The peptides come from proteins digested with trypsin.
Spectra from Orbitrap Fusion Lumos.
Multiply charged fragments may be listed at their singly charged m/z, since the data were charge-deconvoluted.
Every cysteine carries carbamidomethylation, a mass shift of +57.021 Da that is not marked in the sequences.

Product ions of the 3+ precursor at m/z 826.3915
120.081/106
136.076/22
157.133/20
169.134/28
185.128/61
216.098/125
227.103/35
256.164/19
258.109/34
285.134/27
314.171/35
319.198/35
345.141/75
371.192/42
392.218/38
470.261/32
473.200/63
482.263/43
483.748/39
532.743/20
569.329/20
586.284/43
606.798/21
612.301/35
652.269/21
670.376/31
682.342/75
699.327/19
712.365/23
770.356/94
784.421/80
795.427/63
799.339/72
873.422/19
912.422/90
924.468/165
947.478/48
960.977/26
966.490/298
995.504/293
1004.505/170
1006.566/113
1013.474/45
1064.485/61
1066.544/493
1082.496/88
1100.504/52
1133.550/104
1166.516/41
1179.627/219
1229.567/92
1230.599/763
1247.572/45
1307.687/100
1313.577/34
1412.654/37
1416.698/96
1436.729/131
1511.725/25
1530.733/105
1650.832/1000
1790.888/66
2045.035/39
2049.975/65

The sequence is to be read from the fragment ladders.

At charge 3+, a precursor m/z of 826.3915 gives a neutral mass of 2476.153 Da.

The y series is read from the C-terminus and starts from water plus a proton (19.018):
y1 185.128: +166.110 = R(+10.01)
y2 314.171: +129.043 = E
y3 371.192: +57.021 = G
y4 470.261: +99.069 = V
y5 569.329: +99.068 = V
y6 670.376: +101.047 = T
y7 784.421: +114.045 = N
y8 947.478: +163.057 = Y
y9 1004.505: +57.027 = G
y10 1133.550: +129.045 = E
y11 1230.599: +97.049 = P
Gap between the last y ion and the whole peptide (MH+): 1246.56 = a stretch of undetermined residues

b ladder, read from the N-terminal end, beginning with a proton (1.007):
b ion 652.269: +651.262 = a stretch of undetermined residues
b ion 799.339: +147.070 = F
b ion 912.422: +113.083 = L/I
b ion 1013.474: +101.052 = T
b ion 1100.504: +87.030 = S
b ion 1247.572: +147.068 = F

Partial sequence: <651.262>FLTSFPEGYNTVVGER[+10.0083]. L = Leu or Ile.

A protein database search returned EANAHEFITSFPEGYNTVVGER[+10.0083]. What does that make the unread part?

The gap of 651.262 is EANAHE, calculated 651.261.
The whole peptide comes to 2476.153 Da, against 2476.153 measured.

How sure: very strong, 99%
Annotation: [(1230.599, "y11+"), (1004.505, "y9+"), (120.081, "imm. F"), (1133.550, "y10+"), (1229.567, "b11-H2O+"), (912.422, "b8+"), (1082.496, "b20++"), (784.421, "y7+"), (799.339, "b7+"), (185.128, "y1+"), (1100.504, "b10+"), (947.478, "y8+"), (1013.474, "b9+"), (1247.572, "b11+"), (371.192, "y3+"), (314.171, "y2+"), (470.261, "y4+"), (670.376, "y6+"), (136.076, "imm. Y"), (606.798, "y11-H2O++"), (652.269, "b6+"), (569.329, "y5+"), (256.164, "int(VVG)")]